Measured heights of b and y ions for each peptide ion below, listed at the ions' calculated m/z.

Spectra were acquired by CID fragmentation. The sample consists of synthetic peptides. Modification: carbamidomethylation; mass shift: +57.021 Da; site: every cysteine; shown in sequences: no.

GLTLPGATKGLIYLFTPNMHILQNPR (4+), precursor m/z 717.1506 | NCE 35
272.160   3 (b3)
272.172   3 (y2)
293.172   1 (y7(3+))
314.182   1 (y5(2+))
385.245   4 (b4)
386.215   2 (y3)
407.217   1 (y10(3+))
439.254   1 (y7(2+))
482.297   1 (b5)
505.306   3 (b11(2+))
514.273   1 (y4)
527.617   1 (y13(3+))
539.319   1 (b6)
561.795   3 (y9(2+))
561.848   3 (b12(2+))
581.971   11 (y14(3+))
610.322   14 (y10(2+))
610.356   14 (b7)
627.357   3 (y5)
643.379   12 (b13(2+))
657.361   1 (y16(3+))
660.846   18 (y11(2+))
676.368   1 (y17(3+))
699.921   23 (b14(2+))
709.387   3 (b20(3+))
711.404   1 (b8)
734.380   51 (y12(2+))
740.441   1 (y6)
752.749   2 (y19(3+))
773.456   4 (b15(2+))
776.428   2 (y20(3+))
790.922   17 (y13(2+))
795.435   4 (y21(3+))
823.979   4 (b16(2+))
827.463   1 (b23(3+))
827.786   100 (y22(3+))
839.499   1 (b9)
865.477   7 (b24(3+))
865.481   7 (y23(3+))
872.454   26 (y14(2+))
872.506   26 (b17(2+))
877.500   1 (y7)
896.520   1 (b10)
897.828   1 (b25(3+))
899.163   3 (y24(3+))
928.996   1 (y15(2+))
929.527   5 (b18(2+))
936.858   1 (y25(3+))
985.538   1 (y16(2+))
995.048   1 (b19(2+))
1008.541   1 (y8)
1009.604   2 (b11)
1014.048   1 (y17(2+))
1063.577   1 (b20(2+))
1120.119   1 (b21(2+))
1122.584   4 (y9)
1122.688   4 (b12)
1128.620   1 (y19(2+))
1176.661   1 (b22(2+))
1192.649   1 (y21(2+))
1219.636   1 (y10)
1285.751   1 (b13)
1320.684   1 (y11)
1398.836   1 (b14)
1467.753   1 (y12)
1580.837   1 (y13)

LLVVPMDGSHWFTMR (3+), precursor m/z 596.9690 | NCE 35
175.119   1 (y1)
204.107   1 (y3(2+))
227.175   28 (b2)
306.159   1 (y2)
326.244   22 (b3)
370.681   1 (y5(2+))
407.207   1 (y3)
425.312   15 (b4)
439.211   1 (y6(2+))
482.727   1 (y7(2+))
511.237   3 (y8(2+))
522.365   1 (b5)
525.276   1 (b10(2+))
554.276   1 (y4)
568.751   1 (y9(2+))
634.271   1 (y10(2+))
653.405   1 (b6)
682.797   92 (y11(2+))
691.850   1 (b12(2+))
732.332   91 (y12(2+))
740.355   1 (y5)
742.374   1 (b13(2+))
768.432   1 (b7)
781.866   100 (y13(2+))
807.894   1 (b14(2+))
825.454   1 (b8)
838.408   10 (y14(2+))
877.414   1 (y6)
912.486   1 (b9)
964.446   1 (y7)
1021.467   1 (y8)
1049.545   1 (b10)
1136.494   1 (y9)
1267.535   1 (y10)
1364.587   1 (y11)

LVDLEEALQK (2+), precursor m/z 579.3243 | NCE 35
213.160   16 (b2)
275.171   5 (y2)
328.187   16 (b3)
359.193   1 (y6(2+))
388.255   8 (y3)
441.271   9 (b4)
459.293   11 (y4)
473.248   2 (y8(2+))
522.782   2 (y9(2+))
570.313   29 (b5)
588.335   17 (y5)
699.356   6 (b6)
717.378   33 (y6)
770.393   7 (b7)
830.462   15 (y7)
883.477   9 (b8)
945.489   100 (y8)
1011.536   11 (b9)
1044.557   3 (y9)

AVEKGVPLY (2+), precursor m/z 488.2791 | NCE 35
171.113   5 (b2)
182.081   28 (y1)
292.674   1 (b6(2+))
295.165   3 (y2)
300.155   1 (b3)
341.200   8 (b7(2+))
392.218   92 (y3)
397.742   7 (b8(2+))
403.226   1 (y7(2+))
428.250   3 (b4)
452.761   1 (y8(2+))
485.272   1 (b5)
548.308   2 (y5)
584.340   100 (b6)
676.403   2 (y6)
681.393   4 (b7)
794.477   81 (b8)
805.445   21 (y7)
904.514   1 (y8)